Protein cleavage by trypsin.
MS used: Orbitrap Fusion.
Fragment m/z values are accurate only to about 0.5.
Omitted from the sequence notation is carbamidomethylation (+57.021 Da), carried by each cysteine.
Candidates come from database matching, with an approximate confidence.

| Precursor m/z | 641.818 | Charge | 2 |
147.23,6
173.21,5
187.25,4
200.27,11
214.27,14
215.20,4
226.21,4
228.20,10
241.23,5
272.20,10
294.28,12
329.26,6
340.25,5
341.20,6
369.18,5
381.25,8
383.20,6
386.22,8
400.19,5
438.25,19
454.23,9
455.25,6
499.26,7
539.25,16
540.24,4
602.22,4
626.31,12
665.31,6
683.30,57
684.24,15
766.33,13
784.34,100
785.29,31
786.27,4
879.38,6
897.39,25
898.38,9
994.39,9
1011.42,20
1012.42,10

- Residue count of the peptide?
  Peptide length = 13 residues.

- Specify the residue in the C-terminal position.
  Lysine, K.

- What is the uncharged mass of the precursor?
  First m/z − 1.00728, then × 2: 1281.621 Da.

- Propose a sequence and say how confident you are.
  - GDVNLTGSTGSFK (firm, 99%)

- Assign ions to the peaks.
  784.34 y8
683.30 y7
785.29 y8 isotope
897.39 y9
1011.42 y10
438.25 y4
539.25 y5
684.24 y7 isotope
766.33 y8-H2O
294.28 y2
626.31 y6
272.20 b3
1012.42 y10 isotope
898.38 y9 isotope
994.39 y10-NH3
381.25 y3
386.22 b4
499.26 b5
879.38 y9-H2O
665.31 y7-H2O
147.23 y1
369.18 b4-NH3
173.21 b2
540.24 y5 isotope

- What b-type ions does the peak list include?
  b2, b3, b4 and b5.